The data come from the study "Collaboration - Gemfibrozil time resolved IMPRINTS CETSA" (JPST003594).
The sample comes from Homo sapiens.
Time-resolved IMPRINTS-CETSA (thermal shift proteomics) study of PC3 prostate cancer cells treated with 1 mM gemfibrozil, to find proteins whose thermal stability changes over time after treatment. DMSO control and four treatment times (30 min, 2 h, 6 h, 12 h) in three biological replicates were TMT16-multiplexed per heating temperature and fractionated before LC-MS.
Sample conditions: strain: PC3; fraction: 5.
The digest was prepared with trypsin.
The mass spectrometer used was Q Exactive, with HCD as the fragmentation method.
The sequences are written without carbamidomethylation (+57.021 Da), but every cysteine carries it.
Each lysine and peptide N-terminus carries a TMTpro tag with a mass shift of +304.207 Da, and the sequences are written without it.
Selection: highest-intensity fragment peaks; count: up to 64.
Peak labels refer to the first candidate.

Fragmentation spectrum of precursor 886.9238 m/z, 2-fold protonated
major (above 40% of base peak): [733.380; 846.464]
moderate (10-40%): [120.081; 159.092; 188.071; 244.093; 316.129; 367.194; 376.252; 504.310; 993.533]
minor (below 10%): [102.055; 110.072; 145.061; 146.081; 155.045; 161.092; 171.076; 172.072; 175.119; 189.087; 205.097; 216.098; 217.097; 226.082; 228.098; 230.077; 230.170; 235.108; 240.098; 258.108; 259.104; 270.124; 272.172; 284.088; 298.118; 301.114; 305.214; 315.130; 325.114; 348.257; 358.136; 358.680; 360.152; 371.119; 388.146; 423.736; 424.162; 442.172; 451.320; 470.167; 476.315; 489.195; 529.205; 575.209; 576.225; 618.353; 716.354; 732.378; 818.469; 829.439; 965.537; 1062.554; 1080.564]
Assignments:
mz,ion
205.10,y1
376.25,b1
504.31,b2
618.35,b3
733.38,b4
846.46,b5
993.53,b6
1080.56,b7
316.13,y2-H2O
575.21,y5-NH3
716.35,b4-NH3
829.44,b5-NH3
1062.55,b7-H2O
348.26,a1
476.32,a2
818.47,a5
965.54,a6
145.06,int(SG)
161.09,int(ST-CO)
171.08,int(ST-H2O)
172.07,int(GN)
189.09,int(ST)
216.10,int(NE-CO)
217.10,int(FS-H2O)
226.08,int(NE-H2O)
230.08,int(ND)
235.11,int(FS)
244.09,int(NE)
259.10,int(SGN)
301.11,int(GNE)
358.14,int(QND)
360.15,int(TSGN)
388.15,int(SGNE)
102.06,immonium E
120.08,immonium F
159.09,immonium W
305.21,whole tag
ID: AQNDLFSTSGNEW - 99%
Calculated mass: 1771.8338 Da
Error: -0.4 ppm
Explained intensity: 79%
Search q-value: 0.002
Protein match: Aminopeptidase N (ANPEP, P15144)
Protein positions: 607-619
Measured neutral mass: 1771.833 Da
Termini: one end was not made by the enzyme